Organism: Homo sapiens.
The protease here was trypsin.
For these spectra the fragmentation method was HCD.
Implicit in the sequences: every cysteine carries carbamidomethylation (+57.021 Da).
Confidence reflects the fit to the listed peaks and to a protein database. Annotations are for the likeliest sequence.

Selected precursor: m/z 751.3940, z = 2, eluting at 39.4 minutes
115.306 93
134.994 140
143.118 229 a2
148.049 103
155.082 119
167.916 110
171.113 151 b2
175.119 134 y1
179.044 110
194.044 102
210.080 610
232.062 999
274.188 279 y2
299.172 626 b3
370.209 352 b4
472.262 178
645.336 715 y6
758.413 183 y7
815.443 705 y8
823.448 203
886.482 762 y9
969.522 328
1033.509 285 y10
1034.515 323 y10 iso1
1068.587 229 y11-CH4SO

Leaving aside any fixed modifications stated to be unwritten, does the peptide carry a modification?
The answer is yes: oxidation on M6.

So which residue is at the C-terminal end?
Arginine, R.

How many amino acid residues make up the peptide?
Length: 15 residues.

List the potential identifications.
GLQAVM[Oxidation]AGLANGEVR - 0.99

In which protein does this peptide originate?
BBSome complex member BBS1 (BBS1, Q8NFJ9), residues 342 to 356.